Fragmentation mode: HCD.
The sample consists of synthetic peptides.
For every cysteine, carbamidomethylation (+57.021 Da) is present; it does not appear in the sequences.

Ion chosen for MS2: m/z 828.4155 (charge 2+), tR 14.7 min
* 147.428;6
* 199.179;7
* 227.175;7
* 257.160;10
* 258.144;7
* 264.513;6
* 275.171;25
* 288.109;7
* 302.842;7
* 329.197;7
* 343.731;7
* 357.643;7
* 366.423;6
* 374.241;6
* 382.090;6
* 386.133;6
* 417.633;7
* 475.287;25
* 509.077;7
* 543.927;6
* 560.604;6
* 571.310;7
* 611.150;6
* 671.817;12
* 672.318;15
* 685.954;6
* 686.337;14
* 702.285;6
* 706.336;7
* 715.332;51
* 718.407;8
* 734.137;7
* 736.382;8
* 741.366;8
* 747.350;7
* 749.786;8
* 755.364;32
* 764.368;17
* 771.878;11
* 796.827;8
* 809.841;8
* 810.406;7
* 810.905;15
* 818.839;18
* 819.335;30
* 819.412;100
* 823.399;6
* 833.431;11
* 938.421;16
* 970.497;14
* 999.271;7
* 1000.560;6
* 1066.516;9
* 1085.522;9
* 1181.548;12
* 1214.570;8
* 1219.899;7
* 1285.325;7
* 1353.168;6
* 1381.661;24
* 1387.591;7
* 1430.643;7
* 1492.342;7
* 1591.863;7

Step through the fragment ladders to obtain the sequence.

Neutral precursor mass: 1654.816 Da, from m/z 828.4155 at charge 2+.

y ions, from the C-terminus, starting at water plus a proton (19.018):
y2 275.171: +256.153 = perhaps K + Q (order unknown)
y3 374.241: +99.070 = V
y4 475.287: +101.046 = T
y6 718.407: +243.120 = perhaps D + K, or G + W, or R + S (order unknown)
y7 833.431: +115.024 = D
y8 970.497: +137.066 = H
y9 1085.522: +115.025 = D
y10 1214.570: +129.048 = E
Delta (MH+ - last y): 441.25 = a gap, not read here

We read the b series from the N-terminus, starting from a proton (1.007):
b2 227.175: +226.168 = maybe L/I + L/I
b 571.310: +344.135 = a gap, not read here
b 686.337: +115.027 = D
b 823.399: +137.062 = H
b 938.421: +115.022 = D
b 1066.516: +128.095 = K
b 1181.548: +115.032 = D
b 1381.661: +200.113 = perhaps L/I + S, or T + V (order unknown)
Last b ion to whole peptide (MH+, less water): 256.15 = perhaps K + Q (order unknown)

Given the precursor mass, the b ion at 227.175 and the y ion at 1214.570 break bonds that are 215.09 apart: perhaps N + T, or Q + S (order unknown)

These singly charged ions give only part of the sequence: {226.168}{215.09}EDHDKDTV{256.153}.

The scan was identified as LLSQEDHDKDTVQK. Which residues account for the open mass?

Gap 226.168 -> LL (226.168)
Gap 215.09 -> SQ (215.091)
Gap 256.153 -> QK (256.154)
Peptide mass: 1654.816 Da (calculated).

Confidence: confident
Marked peaks:
ion	m/z
a2	199.18
b2	227.18
y2-H2O	257.16
y2-NH3	258.14
y2	275.17
y3	374.24
y4	475.29
b5	571.31
y11 2+	671.82
y11 2+ isotope	672.32
b6	686.34
y12 2+	715.33
y6	718.41
b13 2+	755.36
y13 2+	771.88
precursor-H2O 2+	819.41
b7	823.40
y7	833.43
b8	938.42
y8	970.50
b9	1066.52
y9	1085.52
b10	1181.55
y10	1214.57
b12	1381.66